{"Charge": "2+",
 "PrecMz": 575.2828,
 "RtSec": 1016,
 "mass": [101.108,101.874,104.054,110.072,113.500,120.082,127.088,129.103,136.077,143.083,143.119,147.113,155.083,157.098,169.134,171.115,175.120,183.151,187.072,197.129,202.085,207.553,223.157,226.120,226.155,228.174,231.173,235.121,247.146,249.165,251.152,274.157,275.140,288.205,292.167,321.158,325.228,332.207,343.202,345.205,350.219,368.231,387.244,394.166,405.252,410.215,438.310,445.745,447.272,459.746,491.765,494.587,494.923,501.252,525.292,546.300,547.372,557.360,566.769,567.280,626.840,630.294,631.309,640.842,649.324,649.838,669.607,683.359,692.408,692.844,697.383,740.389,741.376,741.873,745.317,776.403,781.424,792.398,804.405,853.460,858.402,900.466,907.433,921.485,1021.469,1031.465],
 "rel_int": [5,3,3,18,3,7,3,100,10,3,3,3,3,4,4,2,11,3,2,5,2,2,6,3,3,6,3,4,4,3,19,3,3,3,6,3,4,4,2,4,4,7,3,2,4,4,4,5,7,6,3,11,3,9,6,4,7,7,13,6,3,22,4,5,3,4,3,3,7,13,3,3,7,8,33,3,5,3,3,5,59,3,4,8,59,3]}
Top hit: KYIDEYYR [very likely]
PTMs: none
Elemental formula: C54H76N12O16
Monoisotopic mass: 1148.5502 Da
Precursor mass error: +0.7 ppm
Intensity explained: 37%
From protein: Cysteine--tRNA ligase (cysS, A0A1M6G3N2)
Precursor neutral mass: 1148.551 Da
Order not fixed by the main ion series: none
Annotation: [(858.402, "y6"), (1021.469, "y7"), (745.317, "y5"), (630.294, "y4"), (566.769, "p-NH3^2"), (175.120, "y1"), (136.077, "imm. Y"), (501.252, "y3"), (292.167, "b2"), (101.108, "a1"), (631.309, "b5-H2O"), (405.252, "b3"), (274.157, "b2-H2O"), (321.158, "y2-NH3"), (275.140, "b2-NH3"), (387.244, "b3-H2O"), (649.324, "b5")]

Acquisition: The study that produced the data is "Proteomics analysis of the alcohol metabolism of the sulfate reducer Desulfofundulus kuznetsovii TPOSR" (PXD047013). Sample species: Desulfofundulus sp. TPOSR. Recorded for this sample: strain: TPOSR (DSM 110707); genome: GCF_011393055.1; material: cells; treatment: methanol (20 mM) as electron donor; time: mid-exponential phase. The sample was digested using trypsin. Instrument: Orbitrap Exploris 480; fragmentation: HCD.